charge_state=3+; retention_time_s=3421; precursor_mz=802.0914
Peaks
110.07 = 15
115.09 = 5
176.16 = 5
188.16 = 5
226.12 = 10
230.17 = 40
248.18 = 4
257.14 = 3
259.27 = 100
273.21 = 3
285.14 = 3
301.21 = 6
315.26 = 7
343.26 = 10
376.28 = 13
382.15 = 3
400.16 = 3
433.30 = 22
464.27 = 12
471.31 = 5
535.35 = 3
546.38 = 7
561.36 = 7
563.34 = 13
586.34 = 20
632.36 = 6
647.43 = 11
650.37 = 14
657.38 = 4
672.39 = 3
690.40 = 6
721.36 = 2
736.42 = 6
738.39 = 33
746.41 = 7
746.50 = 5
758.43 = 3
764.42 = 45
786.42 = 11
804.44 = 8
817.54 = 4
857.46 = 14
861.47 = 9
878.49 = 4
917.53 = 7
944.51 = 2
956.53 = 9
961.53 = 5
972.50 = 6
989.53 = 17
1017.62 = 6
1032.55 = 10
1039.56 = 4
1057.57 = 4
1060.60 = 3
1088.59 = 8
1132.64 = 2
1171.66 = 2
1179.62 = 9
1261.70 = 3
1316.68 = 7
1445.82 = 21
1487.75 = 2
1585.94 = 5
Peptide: (tmt)-AYVSNPQVHFDLNEQGK(tmt) (prob. 0.99)
Mods: a TMT 6/10/11-plex tag on the N-terminus and a TMT 6/10/11-plex tag on K17
Elemental formula: C102[13C]8H168N26[15N]2O32
Monoisotopic mass: 2403.2589 Da
Mass error: -2.7 ppm
Backbone bonds with an ion: 16 of 16
From protein: 33 kDa chaperonin (hslO, P37565)
Measured neutral mass: 2403.252 Da
Order not fixed by the main ion series: none
Marked peaks: [(376.28, "y1"), (433.30, "y2"), (561.36, "y3"), (690.40, "y4"), (804.44, "y5"), (917.53, "y6"), (1032.55, "y7"), (1179.62, "y8"), (1316.68, "y9"), (301.21, "b1"), (464.27, "b2"), (563.34, "b3"), (650.37, "b4"), (764.42, "b5"), (861.47, "b6"), (989.53, "b7"), (1088.59, "b8"), (1487.75, "b11"), (672.39, "y4-H2O"), (632.36, "b4-H2O"), (746.41, "b5-H2O"), (972.50, "b7-NH3"), (273.21, "a1"), (535.35, "a3"), (736.42, "a5"), (961.53, "a7"), (1060.60, "a8"), (226.12, "internal PQ"), (257.14, "internal HF-CO"), (285.14, "internal HF"), (400.16, "internal HFD"), (110.07, "immonium H"), (230.17, "whole tag")]
Probably mixed in: (tmt)-LQDAEAVTIGK(tmt) (2+, m/z 801.98): b2 471.31, y3 546.38, b3 586.34, y4 647.43, b4 657.38, y5 746.50, b5 786.42, y6 817.54, b6 857.46, b7 956.53, y8 1017.62, b8 1057.57, y9 1132.64

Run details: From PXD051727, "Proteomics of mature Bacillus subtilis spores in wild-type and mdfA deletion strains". Organism(s): Bacillus subtilis PY79. Sample details: strain: PY79; material: mature spores; extract: high pH reversed-phase peptide fraction; fraction: 4. Protein cleavage by trypsin. The data come from Orbitrap Fusion.